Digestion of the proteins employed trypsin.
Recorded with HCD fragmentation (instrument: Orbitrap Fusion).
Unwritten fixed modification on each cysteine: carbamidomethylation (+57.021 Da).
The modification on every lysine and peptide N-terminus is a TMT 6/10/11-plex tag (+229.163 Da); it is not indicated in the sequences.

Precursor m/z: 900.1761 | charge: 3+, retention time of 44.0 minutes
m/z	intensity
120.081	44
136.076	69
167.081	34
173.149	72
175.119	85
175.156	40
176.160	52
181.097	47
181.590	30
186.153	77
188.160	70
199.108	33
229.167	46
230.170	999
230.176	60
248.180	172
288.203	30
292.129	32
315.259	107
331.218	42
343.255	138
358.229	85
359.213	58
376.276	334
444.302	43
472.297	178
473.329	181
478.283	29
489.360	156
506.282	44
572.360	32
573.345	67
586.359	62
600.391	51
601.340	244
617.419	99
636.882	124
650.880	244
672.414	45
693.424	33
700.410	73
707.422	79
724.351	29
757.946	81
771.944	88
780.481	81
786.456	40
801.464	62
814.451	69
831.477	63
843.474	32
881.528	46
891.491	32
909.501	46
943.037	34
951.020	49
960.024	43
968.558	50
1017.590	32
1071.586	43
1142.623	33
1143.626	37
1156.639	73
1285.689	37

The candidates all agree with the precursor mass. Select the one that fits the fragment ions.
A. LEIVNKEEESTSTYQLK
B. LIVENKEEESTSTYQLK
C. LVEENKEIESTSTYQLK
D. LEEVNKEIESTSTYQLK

D, that is, LEEVNKEIESTSTYQLK. Matched b and y ions: 15 for A, 14 for B, 18 for C and 20 for D.

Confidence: almost certain, 99%
Fragment matches: 376.28 is y1; 489.36 is y2; 617.42 is y3; 780.48 is y4; 881.53 is y5; 968.56 is y6; 1156.64 is y8; 1285.69 is y9; 943.04 is y12^2; 343.26 is b1; 472.30 is b2; 601.34 is b3; 700.41 is b4; 814.45 is b5; 586.36 is b6^2; 650.88 is b7^2; 707.42 is b8^2; 771.94 is b9^2; 909.50 is b12^2; 960.02 is b13^2; 600.39 is y3-17; 951.02 is b13-18^2; 315.26 is a1; 444.30 is a2; 573.35 is a3; 672.41 is a4; 786.46 is a5; 292.13 is internal YQ; 136.08 is imm(Y); 230.17 is cleaved tag